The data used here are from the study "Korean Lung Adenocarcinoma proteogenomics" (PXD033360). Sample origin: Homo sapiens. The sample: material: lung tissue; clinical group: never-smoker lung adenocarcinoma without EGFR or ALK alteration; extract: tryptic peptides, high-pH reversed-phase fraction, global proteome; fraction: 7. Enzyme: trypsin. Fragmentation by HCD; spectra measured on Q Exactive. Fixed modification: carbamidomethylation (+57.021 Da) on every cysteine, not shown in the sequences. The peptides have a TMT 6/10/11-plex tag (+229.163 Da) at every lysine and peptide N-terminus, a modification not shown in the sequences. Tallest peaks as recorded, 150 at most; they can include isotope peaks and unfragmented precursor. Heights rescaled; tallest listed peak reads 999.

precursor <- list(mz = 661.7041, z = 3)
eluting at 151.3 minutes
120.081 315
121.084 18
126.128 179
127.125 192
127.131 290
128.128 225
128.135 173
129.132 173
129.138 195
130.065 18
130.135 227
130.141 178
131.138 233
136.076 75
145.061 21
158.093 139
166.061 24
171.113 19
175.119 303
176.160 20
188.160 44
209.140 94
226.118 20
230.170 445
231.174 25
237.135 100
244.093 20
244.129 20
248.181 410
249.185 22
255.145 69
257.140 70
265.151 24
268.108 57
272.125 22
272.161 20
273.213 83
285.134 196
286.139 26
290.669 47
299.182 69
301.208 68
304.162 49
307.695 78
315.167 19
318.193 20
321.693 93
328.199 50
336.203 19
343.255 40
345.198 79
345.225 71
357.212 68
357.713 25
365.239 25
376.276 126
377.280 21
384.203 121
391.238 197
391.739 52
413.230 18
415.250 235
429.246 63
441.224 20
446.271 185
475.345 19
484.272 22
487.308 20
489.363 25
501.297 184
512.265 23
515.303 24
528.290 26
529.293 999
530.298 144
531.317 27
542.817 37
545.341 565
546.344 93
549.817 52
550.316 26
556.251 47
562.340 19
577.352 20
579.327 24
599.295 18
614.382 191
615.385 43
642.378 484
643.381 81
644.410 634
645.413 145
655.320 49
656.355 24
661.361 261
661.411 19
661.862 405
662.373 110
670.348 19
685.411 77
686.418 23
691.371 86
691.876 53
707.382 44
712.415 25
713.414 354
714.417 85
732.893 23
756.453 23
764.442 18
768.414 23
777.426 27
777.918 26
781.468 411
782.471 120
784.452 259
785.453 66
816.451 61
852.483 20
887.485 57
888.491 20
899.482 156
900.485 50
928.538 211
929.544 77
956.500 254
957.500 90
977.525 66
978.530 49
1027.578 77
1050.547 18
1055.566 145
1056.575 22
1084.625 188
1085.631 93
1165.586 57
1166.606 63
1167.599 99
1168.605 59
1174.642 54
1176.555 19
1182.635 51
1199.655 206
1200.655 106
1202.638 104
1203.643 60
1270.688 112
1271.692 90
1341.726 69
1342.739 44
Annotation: 175.12 y1, 345.23 y3, 446.27 y4, 545.34 y5, 644.41 y6, 781.47 y7, 391.24 y7^2+, 928.54 y8, 1084.63 y10, 542.82 y10^2+, 1199.66 y11, 1270.69 y12, 1341.73 y13, 301.21 b1, 415.25 b2, 529.29 b3, 642.38 b4, 713.41 b5, 784.45 b6, 899.48 b7, 956.50 b8, 1055.57 b9, 1202.64 b10, 670.35 b11^2+, 158.09 y1-NH3, 328.20 y3-NH3, 429.25 y4-NH3, 764.44 y7-NH3, 1182.64 y11-NH3, 512.27 b3-NH3, 273.21 a1, 501.30 a3, 614.38 a4, 756.45 a6, 1027.58 a9, 1174.64 a10, 171.11 internal-GL, 209.14 internal-HV-CO, 237.14 internal-HV, 244.09 internal-AN(deam)G, 257.14 internal-FH-CO, 272.13 internal-N(deam)GV, 272.16 internal-TGL, 285.13 internal-FH, 336.20 internal-HVV, 357.21 internal-VVTG, 384.20 internal-VFH, 441.22 internal-GVFH, 120.08 imm F, 230.17 intact tag, 126.13 tag reporter, 127.13 tag reporter, 127.13 tag reporter, 128.13 tag reporter, 128.14 tag reporter, 129.13 tag reporter, 129.14 tag reporter, 130.14 tag reporter, 130.14 tag reporter, 131.14 tag reporter, 121.08 imm F isotope, 231.17 intact tag isotope, 286.14 internal-FH isotope, 391.74 y7^2+ isotope, 530.30 b3 isotope, 546.34 y5 isotope, 615.39 a4 isotope, 643.38 b4 isotope, 645.41 y6 isotope, 714.42 b5 isotope, 782.47 y7 isotope, 785.45 b6 isotope, 900.49 b7 isotope, 929.54 y8 isotope, 957.50 b8 isotope, 1056.58 b9 isotope, 1085.63 y10 isotope, 1200.66 y11 isotope, 1203.64 b10 isotope, 1271.69 y12 isotope, 1342.74 y13 isotope
Call: ANNIAAN(deam)GVFHVVTGLR
Certainty: 99%
Molecular formula: C85[13C]4H144N25[15N]O25 | Mass error: +0.2 ppm | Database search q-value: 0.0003 | Source protein: Stabilin-1 (STAB1, Q9NY15) | Species: Homo sapiens